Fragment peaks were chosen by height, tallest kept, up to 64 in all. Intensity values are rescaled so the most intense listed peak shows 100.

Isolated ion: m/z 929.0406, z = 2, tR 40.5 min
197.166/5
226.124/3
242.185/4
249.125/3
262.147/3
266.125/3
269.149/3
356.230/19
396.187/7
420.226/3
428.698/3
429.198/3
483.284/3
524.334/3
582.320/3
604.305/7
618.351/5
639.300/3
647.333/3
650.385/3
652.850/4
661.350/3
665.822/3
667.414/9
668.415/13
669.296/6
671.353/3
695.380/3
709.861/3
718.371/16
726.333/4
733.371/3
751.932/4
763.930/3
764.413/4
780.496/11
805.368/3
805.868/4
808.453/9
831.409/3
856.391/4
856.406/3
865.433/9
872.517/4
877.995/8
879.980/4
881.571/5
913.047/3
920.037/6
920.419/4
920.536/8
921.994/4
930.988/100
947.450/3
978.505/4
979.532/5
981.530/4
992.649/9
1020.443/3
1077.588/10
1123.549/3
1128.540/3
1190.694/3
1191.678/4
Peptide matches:
  LKNPTIIVIFGGTGDLAK | 0.99
Modified residues: none
Chemical formula: C86H145N21O24
Calculated monoisotopic mass: 1856.0771 Da
Mass error: -5.6 ppm
Cleavages seen: 8 of 17
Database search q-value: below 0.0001
Protein: Glucose-6-phosphate 1-dehydrogenase (zwf, A0A444VZI0)
Position in protein: 6-23
Measured neutral mass: 1856.067 Da
Stretches of unproven order: L1-K2, P4-I6, V8-I9, G12-D15, L16-K18
Fragment annotation: 242.185 is b2; 356.230 is b3; 650.385 is b6-17; 661.350 is y7; 667.414 is b6; 718.371 is y8; 763.930 is b15(2+); 780.496 is b7; 808.453 is y16(2+); 865.433 is y9; 920.037 is parent-18(2+); 920.536 is parent-17(2+); 992.649 is b9; 1077.588 is y11

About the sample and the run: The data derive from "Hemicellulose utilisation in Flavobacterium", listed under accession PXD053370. organism=Flavobacterium sp. F52. Sample details: strain: DSM2064 (UW101); material: whole cells; medium: minimal A medium with glucose. The protease used was trypsin. Spectra were acquired on Orbitrap Fusion.